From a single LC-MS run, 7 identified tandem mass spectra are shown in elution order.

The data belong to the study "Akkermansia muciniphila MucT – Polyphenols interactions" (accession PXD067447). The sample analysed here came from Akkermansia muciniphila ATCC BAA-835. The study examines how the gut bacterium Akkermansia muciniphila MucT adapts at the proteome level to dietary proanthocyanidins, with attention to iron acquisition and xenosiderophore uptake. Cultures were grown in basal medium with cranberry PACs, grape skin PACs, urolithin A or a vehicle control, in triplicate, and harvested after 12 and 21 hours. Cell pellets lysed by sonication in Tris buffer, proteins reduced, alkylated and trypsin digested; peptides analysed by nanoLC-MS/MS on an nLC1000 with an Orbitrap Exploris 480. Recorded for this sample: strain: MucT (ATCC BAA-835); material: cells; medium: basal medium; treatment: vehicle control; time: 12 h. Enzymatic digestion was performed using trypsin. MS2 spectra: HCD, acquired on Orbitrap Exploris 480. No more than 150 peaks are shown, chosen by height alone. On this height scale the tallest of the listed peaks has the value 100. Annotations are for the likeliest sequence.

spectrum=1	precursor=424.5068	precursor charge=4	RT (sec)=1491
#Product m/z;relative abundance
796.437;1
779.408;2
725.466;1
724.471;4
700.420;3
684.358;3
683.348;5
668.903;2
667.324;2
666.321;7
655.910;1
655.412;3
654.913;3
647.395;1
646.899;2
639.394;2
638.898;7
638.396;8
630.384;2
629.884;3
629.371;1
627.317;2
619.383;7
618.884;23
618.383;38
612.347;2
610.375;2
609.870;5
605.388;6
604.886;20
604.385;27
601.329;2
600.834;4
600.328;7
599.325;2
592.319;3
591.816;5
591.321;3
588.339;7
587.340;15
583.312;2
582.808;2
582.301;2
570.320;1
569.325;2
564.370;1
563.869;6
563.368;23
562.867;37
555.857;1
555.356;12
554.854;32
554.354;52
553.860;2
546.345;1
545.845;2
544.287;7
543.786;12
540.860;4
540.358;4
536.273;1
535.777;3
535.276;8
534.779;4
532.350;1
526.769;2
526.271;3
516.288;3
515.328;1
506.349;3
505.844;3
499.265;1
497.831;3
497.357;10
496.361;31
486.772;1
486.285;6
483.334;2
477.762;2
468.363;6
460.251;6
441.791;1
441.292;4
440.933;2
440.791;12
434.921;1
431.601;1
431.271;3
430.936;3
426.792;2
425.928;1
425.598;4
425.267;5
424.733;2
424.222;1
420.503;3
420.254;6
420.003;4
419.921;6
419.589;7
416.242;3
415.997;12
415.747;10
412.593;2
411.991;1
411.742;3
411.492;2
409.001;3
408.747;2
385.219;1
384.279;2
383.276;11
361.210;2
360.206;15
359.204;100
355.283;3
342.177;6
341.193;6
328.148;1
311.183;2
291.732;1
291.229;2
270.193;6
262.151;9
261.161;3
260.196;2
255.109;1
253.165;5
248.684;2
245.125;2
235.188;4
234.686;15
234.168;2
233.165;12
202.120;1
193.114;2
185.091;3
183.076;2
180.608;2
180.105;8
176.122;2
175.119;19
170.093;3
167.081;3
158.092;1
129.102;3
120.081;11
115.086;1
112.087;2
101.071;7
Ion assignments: 175.119 = y1+ +R | 262.151 = y2+ +S | 359.204 = y3+ +P | 180.105 = y3++ | 460.251 = y4+ +T | 543.786 = y9++ | 600.328 = y10++ +I | 270.193 = b2+ +LR | 383.276 = b3+ +L | 496.361 = b4+ +L | 248.684 = b4++ | 724.471 = b6+ +ID | 440.791 = b7++ +R | 554.354 = b9++ +IN | 618.383 = b10++ +Q | 412.593 = b10+++ | 668.903 = b11++ +T | 158.092 = y1-NH3+ | 245.125 = y2-NH3+ | 341.193 = y3-H2O+ | 342.177 = y3-NH3+ | 477.762 = y8-NH3++ | 534.779 = y9-H2O++ | 535.276 = y9-NH3++ | 591.321 = y10-H2O++ | 591.816 = y10-NH3++ | 253.165 = b2-NH3+ | 545.845 = b9-NH3++ | 609.870 = b10-NH3++ | 355.283 = a3+ | 468.363 = a4+ | 420.003 = precursor-H2O++++ | 420.254 = precursor-NH3++++ | 167.081 = PS-H2O internal | 185.091 = PS internal | 385.219 = IDR internal | 499.265 = DRIN internal | 101.071 = Imm-Q | 112.087 = Imm-R-NH3 | 176.122 = y1+ iso1 | 180.608 = y3++ iso1 | 360.206 = y3+ iso1 | 361.210 = y3+ iso2 | 384.279 = b3+ iso1 | 420.503 = precursor-NH3++++ iso1 | 441.292 = b7++ iso1 | 441.791 = b7++ iso2 | 535.777 = y9-NH3++ iso1 | 544.287 = y9++ iso1 | 546.345 = b9-NH3++ iso1 | 554.854 = b9++ iso1 | 555.356 = b9++ iso2 | 555.857 = b9++ iso3 | 592.319 = y10-NH3++ iso1 | 600.834 = y10++ iso1 | 610.375 = b10-NH3++ iso1 | 618.884 = b10++ iso1 | 619.383 = b10++ iso2
Possible peptides:
1) LRLLIDRINQTPSR - high, 99%

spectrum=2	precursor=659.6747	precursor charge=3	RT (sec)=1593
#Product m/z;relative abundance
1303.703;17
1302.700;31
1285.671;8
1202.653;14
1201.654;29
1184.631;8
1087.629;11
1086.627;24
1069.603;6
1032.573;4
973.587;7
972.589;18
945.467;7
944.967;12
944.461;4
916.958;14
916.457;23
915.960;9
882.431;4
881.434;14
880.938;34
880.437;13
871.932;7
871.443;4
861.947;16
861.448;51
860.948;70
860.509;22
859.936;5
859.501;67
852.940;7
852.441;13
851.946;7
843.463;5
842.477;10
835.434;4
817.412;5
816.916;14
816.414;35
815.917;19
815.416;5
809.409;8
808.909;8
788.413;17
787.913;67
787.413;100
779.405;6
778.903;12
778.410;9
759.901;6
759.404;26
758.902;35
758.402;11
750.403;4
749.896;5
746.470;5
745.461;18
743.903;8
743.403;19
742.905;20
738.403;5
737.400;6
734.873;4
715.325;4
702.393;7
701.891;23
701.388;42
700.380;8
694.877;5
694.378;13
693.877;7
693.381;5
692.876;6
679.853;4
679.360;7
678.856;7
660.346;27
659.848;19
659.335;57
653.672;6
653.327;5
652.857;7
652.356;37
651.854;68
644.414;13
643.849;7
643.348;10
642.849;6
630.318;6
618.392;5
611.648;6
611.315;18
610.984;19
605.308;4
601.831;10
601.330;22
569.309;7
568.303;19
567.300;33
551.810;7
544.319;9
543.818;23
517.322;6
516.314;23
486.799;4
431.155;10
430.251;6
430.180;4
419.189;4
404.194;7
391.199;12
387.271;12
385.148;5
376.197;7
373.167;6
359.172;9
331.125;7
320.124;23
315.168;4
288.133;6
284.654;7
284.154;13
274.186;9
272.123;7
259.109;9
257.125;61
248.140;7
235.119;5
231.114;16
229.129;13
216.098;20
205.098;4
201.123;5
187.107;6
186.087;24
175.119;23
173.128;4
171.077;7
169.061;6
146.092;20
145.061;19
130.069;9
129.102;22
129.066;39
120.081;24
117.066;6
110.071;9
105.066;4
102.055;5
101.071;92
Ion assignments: 175.119 = y1+ +R | 274.186 = y2+ +V | 387.271 = y3+ +I | 516.314 = y4+ +E | 644.414 = y5+ +K | 745.461 = y6+ +T | 859.501 = y7+ +N | 430.251 = y7++ | 972.589 = y8+ +I | 486.799 = y8++ | 1086.627 = y9+ +N | 543.818 = y9++ | 1201.654 = y10+ +D | 601.330 = y10++ | 1302.700 = y11+ +T | 651.854 = y11++ | 701.388 = y12++ +V | 758.902 = y13++ +D | 787.413 = y14++ +G | 860.948 = y15++ +F | 129.066 = b2+ +AG | 257.125 = b3+ +Q | 404.194 = b4+ +F | 842.477 = y7-NH3+ | 1069.603 = y9-NH3+ | 1184.631 = y10-NH3+ | 1285.671 = y11-NH3+ | 642.849 = y11-H2O++ | 692.876 = y12-NH3++ | 749.896 = y13-H2O++ | 778.410 = y14-H2O++ | 778.903 = y14-NH3++ | 851.946 = y15-H2O++ | 852.441 = y15-NH3++ | 916.457 = y16-NH3++ | 944.967 = y17-NH3++ | 101.071 = a2+ | 229.129 = a3+ | 376.197 = a4+ | 653.672 = precursor-H2O+++ | 173.128 = VT-CO internal | 186.087 = GQ internal | 201.123 = VT internal | 205.098 = FG internal | 216.098 = NT internal | 272.123 = GDV internal | 320.124 = FGD internal | 331.125 = TDN internal | 419.189 = FGDV internal | 102.055 = Imm-E | 120.081 = Imm-F | 130.069 = b2+ iso1 | 517.322 = y4+ iso1 | 544.319 = y9++ iso1 | 601.831 = y10++ iso1 | 652.356 = y11++ iso1 | 652.857 = y11++ iso2 | 693.381 = y12-NH3++ iso1 | 693.877 = y12-NH3++ iso2 | 701.891 = y12++ iso1 | 702.393 = y12++ iso2 | 746.470 = y6+ iso1 | 750.403 = y13-H2O++ iso1 | 759.404 = y13++ iso1 | 759.901 = y13++ iso2 | 779.405 = y14-NH3++ iso1 | 787.913 = y14++ iso1 | 788.413 = y14++ iso2 | 852.940 = y15-NH3++ iso1 | 860.509 = y7+ iso1 | 861.448 = y15++ iso1 | 861.947 = y15++ iso2 | 916.958 = y16-NH3++ iso1 | 945.467 = y17-NH3++ iso1 | 973.587 = y8+ iso1 | 1087.629 = y9+ iso1 | 1202.653 = y10+ iso1 | 1303.703 = y11+ iso1
Possible peptides:
1) AGQFGDVTDNINTKEIVR - high, 99%

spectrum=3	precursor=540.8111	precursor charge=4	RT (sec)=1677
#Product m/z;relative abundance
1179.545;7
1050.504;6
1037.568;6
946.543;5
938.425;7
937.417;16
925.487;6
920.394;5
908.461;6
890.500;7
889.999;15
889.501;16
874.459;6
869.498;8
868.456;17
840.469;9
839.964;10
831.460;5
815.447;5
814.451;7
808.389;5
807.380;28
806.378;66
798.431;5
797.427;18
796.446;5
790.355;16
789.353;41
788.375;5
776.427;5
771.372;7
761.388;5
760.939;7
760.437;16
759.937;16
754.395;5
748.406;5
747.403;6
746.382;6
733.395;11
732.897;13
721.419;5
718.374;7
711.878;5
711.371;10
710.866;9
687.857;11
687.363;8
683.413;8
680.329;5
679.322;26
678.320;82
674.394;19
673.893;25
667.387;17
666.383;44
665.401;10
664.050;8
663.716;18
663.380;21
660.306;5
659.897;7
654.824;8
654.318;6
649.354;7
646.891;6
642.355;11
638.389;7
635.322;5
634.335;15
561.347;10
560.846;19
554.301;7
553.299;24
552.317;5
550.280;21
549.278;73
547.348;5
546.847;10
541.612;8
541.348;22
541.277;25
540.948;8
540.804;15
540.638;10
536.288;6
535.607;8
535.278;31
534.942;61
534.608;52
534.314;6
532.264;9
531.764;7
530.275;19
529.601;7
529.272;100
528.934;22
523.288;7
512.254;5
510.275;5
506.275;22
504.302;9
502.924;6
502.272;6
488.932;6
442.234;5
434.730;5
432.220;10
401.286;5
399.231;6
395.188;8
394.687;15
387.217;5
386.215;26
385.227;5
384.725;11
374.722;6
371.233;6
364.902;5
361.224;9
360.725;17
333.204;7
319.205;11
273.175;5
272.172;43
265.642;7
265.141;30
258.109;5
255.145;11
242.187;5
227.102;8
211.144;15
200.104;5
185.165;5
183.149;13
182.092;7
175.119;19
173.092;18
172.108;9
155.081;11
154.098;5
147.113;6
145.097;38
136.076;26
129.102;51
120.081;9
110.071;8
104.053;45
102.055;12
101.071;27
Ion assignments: 175.119 = y1+ +R | 432.220 = y3+ +QE | 529.272 = y4+ +P | 265.141 = y4++ | 642.355 = y5+ +L | 868.456 = y7+ +PE | 434.730 = y7++ | 839.964 = y14++ | 889.501 = y15++ +V | 663.380 = y17+++ +PL | 173.092 = b2+ +TA | 646.891 = b12++ | 759.937 = b14++ +PE | 831.460 = y14-NH3++ | 155.081 = b2-H2O+ | 721.419 = b7-H2O+ | 145.097 = a2+ | 101.071 = Imm-Q | 102.055 = Imm-E | 265.642 = y4++ iso1 | 530.275 = y4+ iso1 | 663.716 = y17+++ iso1 | 664.050 = y17+++ iso2 | 760.437 = b14++ iso1 | 760.939 = b14++ iso2 | 840.469 = y14++ iso1 | 889.999 = y15++ iso1 | 890.500 = y15++ iso2
Possible peptides:
1) TAPLVEKVRGQIPELPQER - fairly high, 90%
Probably co-isolated: QALKELMQEYNPR, charge 3, m/z 540.61; its peaks: 200.104 = b2+ | 272.172 = y2+ | 386.215 = y3+ | 549.278 = y4+ | 678.320 = y5+ | 683.413 = b6+ | 806.378 = y6+ | 814.451 = b7+ | 937.417 = y7+ | 1050.504 = y8+ | 1179.545 = y9+

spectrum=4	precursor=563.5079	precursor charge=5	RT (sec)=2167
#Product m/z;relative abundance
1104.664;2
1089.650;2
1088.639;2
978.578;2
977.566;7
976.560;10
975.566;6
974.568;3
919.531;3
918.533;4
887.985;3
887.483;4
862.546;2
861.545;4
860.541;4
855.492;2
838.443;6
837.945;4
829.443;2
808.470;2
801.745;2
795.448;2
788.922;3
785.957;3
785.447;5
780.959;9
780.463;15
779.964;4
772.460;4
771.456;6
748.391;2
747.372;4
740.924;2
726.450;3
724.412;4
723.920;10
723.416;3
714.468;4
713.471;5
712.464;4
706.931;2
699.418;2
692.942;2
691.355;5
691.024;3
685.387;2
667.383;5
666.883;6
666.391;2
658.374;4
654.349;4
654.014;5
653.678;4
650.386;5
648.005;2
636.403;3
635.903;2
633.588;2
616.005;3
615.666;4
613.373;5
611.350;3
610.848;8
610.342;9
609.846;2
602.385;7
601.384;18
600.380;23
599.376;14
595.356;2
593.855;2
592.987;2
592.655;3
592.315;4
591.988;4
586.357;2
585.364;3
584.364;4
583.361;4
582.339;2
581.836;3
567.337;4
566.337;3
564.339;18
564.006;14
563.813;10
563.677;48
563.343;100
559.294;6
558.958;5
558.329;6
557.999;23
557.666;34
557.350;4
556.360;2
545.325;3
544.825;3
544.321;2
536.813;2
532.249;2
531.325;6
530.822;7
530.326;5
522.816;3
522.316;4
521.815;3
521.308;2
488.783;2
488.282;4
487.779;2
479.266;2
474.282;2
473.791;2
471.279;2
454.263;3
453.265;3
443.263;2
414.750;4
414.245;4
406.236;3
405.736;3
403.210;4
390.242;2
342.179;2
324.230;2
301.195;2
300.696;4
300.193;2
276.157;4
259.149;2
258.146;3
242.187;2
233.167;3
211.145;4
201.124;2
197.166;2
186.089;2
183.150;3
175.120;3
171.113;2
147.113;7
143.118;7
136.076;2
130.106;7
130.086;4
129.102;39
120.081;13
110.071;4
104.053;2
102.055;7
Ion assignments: 175.120 = y1+ +R | 403.210 = y3+ +PM | 532.249 = y4+ +E | 747.372 = y6+ +SK | 837.945 = y14++ | 558.958 = y14+++ | 887.483 = y15++ +V | 591.988 = y15+++ | 615.666 = y16+++ +A | 653.678 = y17+++ +N | 171.113 = b2+ +GL | 613.373 = b7+ | 726.450 = b8+ +L | 855.492 = b9+ +E | 522.316 = b16+++ | 829.443 = y14-NH3++ | 595.356 = b7-H2O+ | 143.118 = a2+ | 102.055 = Imm-E | 104.053 = Imm-M | 559.294 = y14+++ iso1 | 616.005 = y16+++ iso1 | 654.014 = y17+++ iso1 | 654.349 = y17+++ iso2 | 838.443 = y14++ iso1 | 887.985 = y15++ iso1
Possible peptides:
1) GLIKGGSLENAVVIRGEELMSKEPMR - fairly high, 90%

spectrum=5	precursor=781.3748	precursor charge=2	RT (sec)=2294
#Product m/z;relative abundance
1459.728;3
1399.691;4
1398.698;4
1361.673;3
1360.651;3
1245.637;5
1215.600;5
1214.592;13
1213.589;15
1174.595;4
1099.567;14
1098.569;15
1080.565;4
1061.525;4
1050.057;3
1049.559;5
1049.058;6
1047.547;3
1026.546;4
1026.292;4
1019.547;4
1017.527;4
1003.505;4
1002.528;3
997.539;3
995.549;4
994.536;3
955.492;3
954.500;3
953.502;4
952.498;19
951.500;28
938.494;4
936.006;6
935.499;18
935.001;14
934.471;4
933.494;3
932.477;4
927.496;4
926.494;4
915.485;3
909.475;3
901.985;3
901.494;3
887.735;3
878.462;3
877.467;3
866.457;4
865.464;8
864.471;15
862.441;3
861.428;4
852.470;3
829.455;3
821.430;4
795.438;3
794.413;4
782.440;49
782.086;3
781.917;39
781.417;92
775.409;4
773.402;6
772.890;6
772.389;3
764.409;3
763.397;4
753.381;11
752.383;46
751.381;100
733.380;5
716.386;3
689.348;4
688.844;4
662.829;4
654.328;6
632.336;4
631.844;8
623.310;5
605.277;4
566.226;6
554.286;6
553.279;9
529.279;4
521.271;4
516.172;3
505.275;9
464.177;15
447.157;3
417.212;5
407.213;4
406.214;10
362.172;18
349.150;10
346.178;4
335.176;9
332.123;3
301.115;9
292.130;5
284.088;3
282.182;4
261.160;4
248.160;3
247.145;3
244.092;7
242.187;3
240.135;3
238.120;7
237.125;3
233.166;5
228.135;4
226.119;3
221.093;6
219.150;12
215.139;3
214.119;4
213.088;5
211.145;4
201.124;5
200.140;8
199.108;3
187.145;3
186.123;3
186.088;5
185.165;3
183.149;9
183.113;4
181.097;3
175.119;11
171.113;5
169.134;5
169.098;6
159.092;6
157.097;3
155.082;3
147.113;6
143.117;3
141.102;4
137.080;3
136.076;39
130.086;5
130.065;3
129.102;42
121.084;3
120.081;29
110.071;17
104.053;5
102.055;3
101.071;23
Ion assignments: 147.113 = y1+ +K | 335.176 = y3+ +GM | 406.214 = y4+ +A | 553.279 = y5+ +F | 654.328 = y6+ +T | 751.381 = y7+ +P | 864.471 = y8+ +I | 951.500 = y9+ +S | 1098.569 = y10+ +F | 1213.589 = y11+ +D | 221.093 = b2+ +YG | 349.150 = b3+ +Q | 464.177 = b4+ +D | 129.102 = y1-H2O+ | 130.086 = y1-NH3+ | 733.380 = y7-H2O+ | 933.494 = y9-H2O+ | 934.471 = y9-NH3+ | 1080.565 = y10-H2O+ | 332.123 = b3-NH3+ | 447.157 = b4-NH3+ | 171.113 = PT-CO internal | 181.097 = PT-H2O internal | 183.113 = SI-H2O internal | 183.149 = IP-CO internal | 186.088 = GQ internal | 199.108 = PT internal | 201.124 = SI internal | 211.145 = IP internal | 244.092 = QD internal | 301.115 = GQD internal | 346.178 = PTF internal | 417.212 = PTFA internal | 605.277 = PTFAGM internal | 101.071 = Imm-Q | 104.053 = Imm-M | 120.081 = Imm-F | 136.076 = Imm-Y | 121.084 = Imm-F iso1 | 137.080 = Imm-Y iso1 | 554.286 = y5+ iso1 | 752.383 = y7+ iso1 | 753.381 = y7+ iso2 | 952.498 = y9+ iso1 | 953.502 = y9+ iso2 | 954.500 = y9+ iso3 | 1099.567 = y10+ iso1 | 1214.592 = y11+ iso1 | 1215.600 = y11+ iso2
Possible peptides:
1) YGQDFSIPTFAGMK - high, 99%

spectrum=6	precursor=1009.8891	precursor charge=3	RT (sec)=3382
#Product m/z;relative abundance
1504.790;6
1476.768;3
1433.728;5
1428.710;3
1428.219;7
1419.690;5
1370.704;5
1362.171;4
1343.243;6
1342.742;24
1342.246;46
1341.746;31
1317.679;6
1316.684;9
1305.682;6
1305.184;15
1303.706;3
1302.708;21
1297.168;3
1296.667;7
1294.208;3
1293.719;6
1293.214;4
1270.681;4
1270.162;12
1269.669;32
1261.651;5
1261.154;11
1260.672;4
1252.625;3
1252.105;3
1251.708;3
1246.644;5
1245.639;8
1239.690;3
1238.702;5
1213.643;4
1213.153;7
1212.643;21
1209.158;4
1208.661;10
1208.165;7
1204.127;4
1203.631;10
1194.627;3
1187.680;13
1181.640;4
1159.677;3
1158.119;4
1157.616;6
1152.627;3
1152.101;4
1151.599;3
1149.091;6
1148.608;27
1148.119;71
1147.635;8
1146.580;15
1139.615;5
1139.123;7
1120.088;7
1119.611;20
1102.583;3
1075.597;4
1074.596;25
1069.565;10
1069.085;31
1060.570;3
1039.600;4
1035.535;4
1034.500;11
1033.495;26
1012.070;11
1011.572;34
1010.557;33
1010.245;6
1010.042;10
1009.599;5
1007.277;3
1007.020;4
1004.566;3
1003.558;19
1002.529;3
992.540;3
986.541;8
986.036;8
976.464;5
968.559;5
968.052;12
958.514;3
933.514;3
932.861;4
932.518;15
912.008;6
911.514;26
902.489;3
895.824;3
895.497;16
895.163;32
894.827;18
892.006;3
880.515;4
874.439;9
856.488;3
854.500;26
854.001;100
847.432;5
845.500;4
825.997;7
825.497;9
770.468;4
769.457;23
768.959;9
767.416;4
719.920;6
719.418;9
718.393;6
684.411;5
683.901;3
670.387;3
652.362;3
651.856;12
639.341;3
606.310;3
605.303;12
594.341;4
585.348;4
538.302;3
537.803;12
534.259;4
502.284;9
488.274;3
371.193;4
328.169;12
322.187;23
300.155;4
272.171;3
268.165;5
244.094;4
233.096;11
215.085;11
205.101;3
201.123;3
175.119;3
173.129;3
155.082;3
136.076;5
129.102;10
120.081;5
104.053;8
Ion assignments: 175.119 = y1+ +R | 322.187 = y2+ +F | 605.303 = y5+ +PAD | 718.393 = y6+ +L | 847.432 = y7+ +E | 1033.495 = y9+ +GE | 1146.580 = y10+ +L | 1245.639 = y11+ +V | 1316.684 = y12+ +A | 1208.165 = y22++ | 1293.214 = y24++ +GI | 1341.746 = y25++ +P | 894.827 = y25+++ | 932.518 = y26+++ +I | 233.096 = b2+ +MT | 856.488 = b16++ | 892.006 = b17++ +A | 215.085 = b2-H2O+ | 328.169 = b3-H2O+ | 1251.708 = b24-H2O++ | 205.101 = a2+ | 268.165 = IPG internal | 300.155 = LGE internal | 104.053 = Imm-M | 120.081 = Imm-F | 606.310 = y5+ iso1 | 895.163 = y25+++ iso1 | 895.497 = y25+++ iso2 | 895.824 = y25+++ iso3 | 1034.500 = y9+ iso1 | 1208.661 = y22++ iso1 | 1209.158 = y22++ iso2 | 1246.644 = y11+ iso1 | 1293.719 = y24++ iso1 | 1317.679 = y12+ iso1 | 1342.246 = y25++ iso1 | 1342.742 = y25++ iso2 | 1343.243 = y25++ iso3
Possible peptides:
1) MTIPGILEEKLSSALKAVLGEELPADFR - high, 99%

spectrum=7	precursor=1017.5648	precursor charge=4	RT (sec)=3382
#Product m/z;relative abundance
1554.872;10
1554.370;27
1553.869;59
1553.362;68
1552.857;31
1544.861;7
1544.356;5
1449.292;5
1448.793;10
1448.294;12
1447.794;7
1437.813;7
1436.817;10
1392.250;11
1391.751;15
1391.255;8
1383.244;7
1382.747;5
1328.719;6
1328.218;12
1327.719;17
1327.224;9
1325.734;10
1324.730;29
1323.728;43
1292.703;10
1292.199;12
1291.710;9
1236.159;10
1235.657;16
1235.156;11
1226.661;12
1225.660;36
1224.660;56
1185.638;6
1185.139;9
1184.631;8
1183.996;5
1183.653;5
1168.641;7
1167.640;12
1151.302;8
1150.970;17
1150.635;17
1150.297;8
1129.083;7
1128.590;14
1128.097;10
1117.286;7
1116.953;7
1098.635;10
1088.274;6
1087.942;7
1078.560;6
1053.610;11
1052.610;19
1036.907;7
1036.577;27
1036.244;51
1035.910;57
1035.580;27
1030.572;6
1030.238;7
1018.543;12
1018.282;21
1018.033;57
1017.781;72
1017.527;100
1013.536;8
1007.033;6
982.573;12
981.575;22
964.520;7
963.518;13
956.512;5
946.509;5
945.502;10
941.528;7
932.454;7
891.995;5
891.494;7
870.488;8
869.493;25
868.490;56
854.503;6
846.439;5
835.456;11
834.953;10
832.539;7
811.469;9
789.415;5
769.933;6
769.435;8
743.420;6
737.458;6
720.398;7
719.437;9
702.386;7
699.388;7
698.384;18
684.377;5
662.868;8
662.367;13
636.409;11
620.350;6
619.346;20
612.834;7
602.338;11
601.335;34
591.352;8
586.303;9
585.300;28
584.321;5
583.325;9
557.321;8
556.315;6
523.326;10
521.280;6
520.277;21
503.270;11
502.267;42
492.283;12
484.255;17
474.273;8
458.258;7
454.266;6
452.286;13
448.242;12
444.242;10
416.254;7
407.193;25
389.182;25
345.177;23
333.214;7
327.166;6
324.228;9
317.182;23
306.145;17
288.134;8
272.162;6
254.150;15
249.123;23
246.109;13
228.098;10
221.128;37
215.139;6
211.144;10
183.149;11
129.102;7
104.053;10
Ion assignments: 333.214 = y3+ +SVK | 448.242 = y4+ +D | 585.300 = y5+ +H | 698.384 = y6+ +I | 811.469 = y7+ +L | 868.490 = y8+ +G | 981.575 = y9+ +I | 1052.610 = y10+ +A | 1167.640 = y11+ +D | 584.321 = y11++ | 1224.660 = y12+ +G | 612.834 = y12++ | 1323.728 = y13+ +V | 662.367 = y13++ | 1436.817 = y14+ +I | 1128.097 = y22++ | 1184.631 = y23++ +I | 1235.156 = y24++ +T | 1291.710 = y25++ +L | 1327.224 = y26++ +A | 1391.255 = y27++ +Q | 1447.794 = y28++ +L | 1552.857 = y30++ +PI | 1035.580 = y30+++ | 1150.297 = y34+++ | 249.123 = b2+ +TF | 306.145 = b3+ +G | 407.193 = b4+ +T | 520.277 = b5+ +L | 619.346 = b6+ +V | 720.398 = b7+ +T | 963.518 = b10+ +SGV | 129.102 = y1-H2O+ | 1544.356 = y30-NH3++ | 288.134 = b3-H2O+ | 389.182 = b4-H2O+ | 502.267 = b5-H2O+ | 601.335 = b6-H2O+ | 702.386 = b7-H2O+ | 789.415 = b8-H2O+ | 846.439 = b9-H2O+ | 945.502 = b10-H2O+ | 221.128 = a2+ | 492.283 = a5+ | 591.352 = a6+ | 183.149 = PI-CO internal | 211.144 = PI internal | 215.139 = TL internal | 228.098 = TSG-H2O internal | 246.109 = TSG internal | 254.150 = GVP internal | 272.162 = GTL internal | 324.228 = PIL internal | 327.166 = TKD-H2O internal | 345.177 = TKD internal | 452.286 = PILQ internal | 523.326 = PILQA internal | 636.409 = PILQAL internal | 104.053 = Imm-M | 503.270 = b5-H2O+ iso1 | 521.280 = b5+ iso1 | 586.303 = y5+ iso1 | 602.338 = b6-H2O+ iso1 | 620.350 = b6+ iso1 | 662.868 = y13++ iso1 | 699.388 = y6+ iso1 | 869.493 = y8+ iso1 | 946.509 = b10-H2O+ iso1 | 964.520 = b10+ iso1 | 982.573 = y9+ iso1 | 1035.910 = y30+++ iso1 | 1036.244 = y30+++ iso2 | 1036.577 = y30+++ iso3 | 1053.610 = y10+ iso1 | 1128.590 = y22++ iso1 | 1129.083 = y22++ iso2 | 1150.635 = y34+++ iso1 | 1150.970 = y34+++ iso2 | 1151.302 = y34+++ iso3 | 1168.641 = y11+ iso1 | 1185.139 = y23++ iso1 | 1185.638 = y23++ iso2 | 1225.660 = y12+ iso1 | 1226.661 = y12+ iso2 | 1235.657 = y24++ iso1 | 1236.159 = y24++ iso2 | 1324.730 = y13+ iso1 | 1325.734 = y13+ iso2 | 1327.719 = y26++ iso1 | 1328.218 = y26++ iso2 | 1328.719 = y26++ iso3 | 1391.751 = y27++ iso1 | 1392.250 = y27++ iso2 | 1437.813 = y14+ iso1 | 1448.294 = y28++ iso1 | 1448.793 = y28++ iso2 | 1449.292 = y28++ iso3 | 1544.861 = y30-NH3++ iso1 | 1553.362 = y30++ iso1 | 1553.869 = y30++ iso2 | 1554.370 = y30++ iso3
Possible peptides:
1) TFGTLVTSGVPILQALTITKDTAGNMIVGDAIGLIHDSVK - high, 99%